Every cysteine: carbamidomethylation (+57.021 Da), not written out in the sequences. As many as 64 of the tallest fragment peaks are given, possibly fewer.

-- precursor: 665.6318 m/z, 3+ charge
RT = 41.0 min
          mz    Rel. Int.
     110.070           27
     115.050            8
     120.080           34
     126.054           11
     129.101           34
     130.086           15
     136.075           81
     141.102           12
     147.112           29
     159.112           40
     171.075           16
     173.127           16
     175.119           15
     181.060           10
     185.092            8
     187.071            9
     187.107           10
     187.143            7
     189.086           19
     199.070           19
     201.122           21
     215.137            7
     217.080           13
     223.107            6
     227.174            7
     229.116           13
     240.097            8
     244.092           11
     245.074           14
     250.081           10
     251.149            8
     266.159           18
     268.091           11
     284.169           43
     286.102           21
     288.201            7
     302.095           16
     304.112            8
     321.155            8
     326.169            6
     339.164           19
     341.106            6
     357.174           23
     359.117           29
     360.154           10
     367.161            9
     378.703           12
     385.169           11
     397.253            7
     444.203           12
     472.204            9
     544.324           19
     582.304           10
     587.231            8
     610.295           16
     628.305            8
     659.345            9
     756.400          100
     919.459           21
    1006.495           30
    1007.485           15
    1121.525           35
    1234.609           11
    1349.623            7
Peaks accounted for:
  756.400 y6
  136.075 imm Y
  284.169 y2
  159.112 int SV-CO
  1121.525 y9
  129.101 y1-H2O
  120.080 imm F
  1006.495 y8
  147.112 y1
  359.117 int GGED
  110.070 imm H
  201.122 int DL-CO
  286.102 b3-H2O
  919.459 y7
  199.070 b2-H2O
  189.086 a2
  544.324 y4
  266.159 y2-H2O
  610.295 int PDFLH
  302.095 int GED
  130.086 y1-NH3
  245.074 int ED
  229.116 int DL
  217.080 b2
  378.703 y6²⁺
  385.169 b4-H2O
  244.092 int GGE
  1234.609 y10
  187.107 int SV
  360.154 int PDF
  187.071 int GE
  659.345 y5
  115.050 int GG
  304.112 b3
  251.149 int LH
  397.253 y3
  1349.623 y11
Peptide call: ESSVGGEDLDSYPDFLHK
P(correct): 99%
Other contenders: none in contention
Modified residues: none | Monoisotopic mass: 1993.8905 Da | Precursor error: -8.5 ppm | Bonds covered: 13 of 17 | Protein match: Zinc finger protein 644 (ZNF644, Q9H582) | Position in protein: 818-835 | Species: Homo sapiens | Order taken from the database: E1-S2, V4-E7

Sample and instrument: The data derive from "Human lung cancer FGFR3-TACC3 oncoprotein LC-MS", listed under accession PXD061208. Biological source: Homo sapiens. Experimental condition: strain: A549; material: cell lysate immunoprecipitate; extract: anti-FLAG immunoprecipitation. Proteins were subjected to digestion with trypsin. For these measurements the instrument was Orbitrap Exploris 480 and fragmentation was done by HCD.